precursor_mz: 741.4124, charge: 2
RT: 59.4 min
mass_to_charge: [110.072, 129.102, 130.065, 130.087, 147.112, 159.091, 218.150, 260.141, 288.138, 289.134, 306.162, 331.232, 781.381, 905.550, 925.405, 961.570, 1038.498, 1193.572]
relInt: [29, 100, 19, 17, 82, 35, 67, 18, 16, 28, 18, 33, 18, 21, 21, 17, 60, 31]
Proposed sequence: WFDKSFNLIIAK
Assignment confidence: 0.99
Formula: C73H108N16O17
Calculated monoisotopic mass: 1480.8078 Da
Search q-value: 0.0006
Source protein: Carnitine O-palmitoyltransferase 2, mitochondrial (CPT2, P23786)
Measured neutral mass: 1480.810 Da
Labelled peaks:
- y1, 147.112
- y2, 218.150
- y3, 331.232
- y8, 905.550
- b7, 925.405
- b8, 1038.498
- y1-H2O, 129.102
- y1-NH3, 130.087
- a2, 306.162
- immonium W, 159.091

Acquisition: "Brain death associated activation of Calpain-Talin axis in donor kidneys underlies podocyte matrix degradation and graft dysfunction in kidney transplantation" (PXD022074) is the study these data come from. Derived from Homo sapiens. Sample conditions: run type: fraction series; material: kidney cortex biopsy, pooled; fraction: gel slice 11. Protein digestion was performed with trypsin. Data were collected on Q Exactive HF.